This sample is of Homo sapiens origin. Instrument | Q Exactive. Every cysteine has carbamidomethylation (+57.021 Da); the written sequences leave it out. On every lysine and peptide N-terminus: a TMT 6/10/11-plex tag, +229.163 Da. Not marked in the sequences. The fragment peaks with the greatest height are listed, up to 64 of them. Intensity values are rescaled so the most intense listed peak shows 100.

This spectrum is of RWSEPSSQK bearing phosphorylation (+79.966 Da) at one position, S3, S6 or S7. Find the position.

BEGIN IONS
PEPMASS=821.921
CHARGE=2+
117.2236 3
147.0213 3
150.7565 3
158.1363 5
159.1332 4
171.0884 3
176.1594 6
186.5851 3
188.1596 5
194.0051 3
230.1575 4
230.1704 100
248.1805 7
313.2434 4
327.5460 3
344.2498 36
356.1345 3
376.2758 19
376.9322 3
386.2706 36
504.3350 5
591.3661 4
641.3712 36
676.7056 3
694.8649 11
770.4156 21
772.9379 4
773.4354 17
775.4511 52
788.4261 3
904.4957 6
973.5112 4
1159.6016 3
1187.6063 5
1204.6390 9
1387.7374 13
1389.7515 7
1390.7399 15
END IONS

S3 accounts for y5 at 775.4511 and y6 at 904.4957, which S6 cannot do. S3 fits y3 at 591.3661, y5 at 775.4511 and y6 at 904.4957; the alternative, S7, fails to. Modified at S3: RWS(ph)EPSSQK.

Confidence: firm
Ion assignments: y1 376.2758 | y2 504.3350 | y3 591.3661 | y5 775.4511 | y6 904.4957 | b1 386.2706 | y7-H3PO4 973.5112 | y8-H3PO4 1159.6016 | b3-H3PO4 641.3712 | b4-H3PO4 770.4156 | prec-H3PO4++ 772.9379 | intact tag 230.1704